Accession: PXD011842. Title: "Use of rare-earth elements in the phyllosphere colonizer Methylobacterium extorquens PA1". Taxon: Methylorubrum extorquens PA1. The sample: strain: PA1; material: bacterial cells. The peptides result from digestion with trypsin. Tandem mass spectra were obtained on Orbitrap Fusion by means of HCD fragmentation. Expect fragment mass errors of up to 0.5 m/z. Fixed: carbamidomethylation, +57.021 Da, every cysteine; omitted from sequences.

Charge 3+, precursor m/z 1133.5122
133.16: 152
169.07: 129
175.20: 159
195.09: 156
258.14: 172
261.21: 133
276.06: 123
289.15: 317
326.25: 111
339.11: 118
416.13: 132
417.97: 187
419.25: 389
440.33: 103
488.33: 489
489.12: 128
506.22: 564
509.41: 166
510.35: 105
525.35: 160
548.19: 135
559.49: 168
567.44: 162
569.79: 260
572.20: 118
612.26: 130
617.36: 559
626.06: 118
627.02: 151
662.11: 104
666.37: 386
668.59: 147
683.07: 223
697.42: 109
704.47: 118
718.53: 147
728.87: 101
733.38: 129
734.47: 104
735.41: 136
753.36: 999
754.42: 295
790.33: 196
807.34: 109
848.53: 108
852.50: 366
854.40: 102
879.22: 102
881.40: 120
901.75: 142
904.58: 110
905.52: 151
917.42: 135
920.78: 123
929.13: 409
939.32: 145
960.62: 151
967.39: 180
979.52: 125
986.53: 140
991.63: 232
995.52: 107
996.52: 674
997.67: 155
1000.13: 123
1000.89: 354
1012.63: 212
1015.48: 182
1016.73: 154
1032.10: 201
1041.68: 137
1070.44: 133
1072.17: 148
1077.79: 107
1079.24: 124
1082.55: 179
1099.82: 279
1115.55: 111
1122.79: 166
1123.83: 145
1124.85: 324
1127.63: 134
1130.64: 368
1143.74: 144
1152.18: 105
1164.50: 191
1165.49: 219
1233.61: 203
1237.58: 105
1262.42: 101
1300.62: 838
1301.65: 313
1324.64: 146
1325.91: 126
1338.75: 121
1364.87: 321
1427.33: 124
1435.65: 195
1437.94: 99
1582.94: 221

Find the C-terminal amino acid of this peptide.
Arginine (R)

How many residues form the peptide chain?
It has 31 residues.

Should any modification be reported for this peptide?
Nope.

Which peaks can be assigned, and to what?
175.20,y1
419.25,y3
488.33,y4-H2O
506.22,y4
612.26,b6-H2O
666.37,y5
683.07,b14++
718.53,b15++
735.41,y6-H2O
753.36,y6
754.42,y6 isotope
852.50,y7
881.40,b9
991.63,b19-H2O++
996.52,b10
997.67,b10 isotope
1000.89,b19++
1015.48,y8
1127.63,prec-H2O+++
1130.64,y9
1164.50,b12
1233.61,b13-H2O
1300.62,y11
1301.65,y11 isotope
1364.87,b14
1435.65,b15
1582.94,b16

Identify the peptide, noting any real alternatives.
LGICGEHGGDPASIAFCQEVGLDYVSCSPFR
Match confidence: 0.99

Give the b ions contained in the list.
b9, b10, b12, b14, b15, b16 and b19.